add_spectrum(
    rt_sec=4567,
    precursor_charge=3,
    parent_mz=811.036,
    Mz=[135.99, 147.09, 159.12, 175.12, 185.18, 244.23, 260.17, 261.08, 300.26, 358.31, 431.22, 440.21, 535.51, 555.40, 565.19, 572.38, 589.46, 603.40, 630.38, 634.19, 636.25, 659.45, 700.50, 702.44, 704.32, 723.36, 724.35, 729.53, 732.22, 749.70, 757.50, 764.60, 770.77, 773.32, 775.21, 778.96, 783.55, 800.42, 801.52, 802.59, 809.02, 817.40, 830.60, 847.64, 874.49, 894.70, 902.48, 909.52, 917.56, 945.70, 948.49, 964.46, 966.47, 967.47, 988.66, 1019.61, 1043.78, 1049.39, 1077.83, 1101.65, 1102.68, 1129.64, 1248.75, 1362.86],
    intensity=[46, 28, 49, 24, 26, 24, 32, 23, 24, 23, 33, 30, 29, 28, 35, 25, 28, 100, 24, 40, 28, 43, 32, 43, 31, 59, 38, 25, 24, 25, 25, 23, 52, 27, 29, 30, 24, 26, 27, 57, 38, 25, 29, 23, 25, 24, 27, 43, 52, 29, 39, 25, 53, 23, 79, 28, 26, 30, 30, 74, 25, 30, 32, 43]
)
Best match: ITDSPC[Carbamidomethyl]VLVTSEYGWSANM[Oxidation]ER, probable, 90%
Modifications: carbamidomethylation on C6 and oxidation on M19
Chemical formula: C103H159N27O37S2
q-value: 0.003
Protein's organism: Toxoplasma gondii
Neutral mass: 2430.086 Da
Stretches of unproven order: I1-E12, N18-E20
Identified fragments: 135.99 is imm. Y, 159.12 is imm. W, 175.12 is y1, 565.19 is y4, 636.25 is y5, 723.36 is y6, 764.60 is y13-H2O++, 773.32 is b7 or y13++, 909.52 is y7, 966.47 is y8, 967.47 is y8 isotope, 1129.64 is y9

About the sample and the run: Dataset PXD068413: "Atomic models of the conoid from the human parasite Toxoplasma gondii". The analysed material came from Toxoplasma gondii. Protease for the digest: trypsin. The measurements were made on Orbitrap Eclipse. MS2 resolution: low (0.5 m/z tolerance).